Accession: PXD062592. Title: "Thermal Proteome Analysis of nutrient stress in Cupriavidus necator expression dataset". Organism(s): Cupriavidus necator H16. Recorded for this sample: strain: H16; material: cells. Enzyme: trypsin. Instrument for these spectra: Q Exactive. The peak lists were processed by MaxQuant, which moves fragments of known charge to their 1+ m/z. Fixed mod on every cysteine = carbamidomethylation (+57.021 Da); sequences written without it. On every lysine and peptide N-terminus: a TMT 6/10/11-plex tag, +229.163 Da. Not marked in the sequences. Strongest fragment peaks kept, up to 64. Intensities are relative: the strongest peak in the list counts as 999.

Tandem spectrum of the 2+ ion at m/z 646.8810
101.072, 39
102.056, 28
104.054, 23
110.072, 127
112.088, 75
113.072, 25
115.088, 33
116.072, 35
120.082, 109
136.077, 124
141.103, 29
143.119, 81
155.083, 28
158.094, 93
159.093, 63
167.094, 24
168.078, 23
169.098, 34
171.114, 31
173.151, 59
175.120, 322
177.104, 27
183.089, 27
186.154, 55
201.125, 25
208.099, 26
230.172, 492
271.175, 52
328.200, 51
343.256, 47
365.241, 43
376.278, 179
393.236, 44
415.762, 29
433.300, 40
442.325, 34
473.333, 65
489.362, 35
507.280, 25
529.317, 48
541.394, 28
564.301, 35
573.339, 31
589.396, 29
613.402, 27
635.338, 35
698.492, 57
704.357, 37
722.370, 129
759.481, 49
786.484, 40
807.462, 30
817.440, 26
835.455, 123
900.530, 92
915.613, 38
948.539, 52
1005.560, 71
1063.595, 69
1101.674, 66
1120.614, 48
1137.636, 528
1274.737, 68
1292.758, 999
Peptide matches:
1. YNGASLLGLR | 99%
Modifications: only the fixed ones; Elemental formula: C55[13C]4H98N15[15N]O16; Matched intensity: 55%; Neutral mass: 1291.747 Da
Ions assigned:
101.072, 39 = n/a
102.056, 28 = n/a
104.054, 23 = n/a
110.072, 127 = n/a
112.088, 75 = imm. R-NH3
113.072, 25 = n/a
115.088, 33 = n/a
116.072, 35 = n/a
120.082, 109 = n/a
136.077, 124 = imm. Y
141.103, 29 = n/a
143.119, 81 = n/a
155.083, 28 = n/a
158.094, 93 = y1-NH3
159.093, 63 = n/a
167.094, 24 = n/a
168.078, 23 = n/a
169.098, 34 = n/a
171.114, 31 = n/a
173.151, 59 = n/a
175.120, 322 = y1
177.104, 27 = n/a
183.089, 27 = n/a
186.154, 55 = n/a
201.125, 25 = n/a
208.099, 26 = n/a
230.172, 492 = whole tag
271.175, 52 = y2-NH3
328.200, 51 = y3-NH3
343.256, 47 = n/a
365.241, 43 = y7 2+
376.278, 179 = n/a
393.236, 44 = b1
415.762, 29 = n/a
433.300, 40 = n/a
442.325, 34 = n/a
473.333, 65 = n/a
489.362, 35 = n/a
507.280, 25 = b2
529.317, 48 = n/a
541.394, 28 = n/a
564.301, 35 = b3
573.339, 31 = n/a
589.396, 29 = n/a
613.402, 27 = n/a
635.338, 35 = b4
698.492, 57 = n/a
704.357, 37 = b5-H2O
722.370, 129 = b5
759.481, 49 = n/a
786.484, 40 = y8
807.462, 30 = a6
817.440, 26 = b6-H2O
835.455, 123 = b6
900.530, 92 = y9
915.613, 38 = n/a
948.539, 52 = b7
1005.560, 71 = b8
1063.595, 69 = n/a
1101.674, 66 = n/a
1120.614, 48 = n/a
1137.636, 528 = n/a
1274.737, 68 = n/a
1292.758, 999 = precursor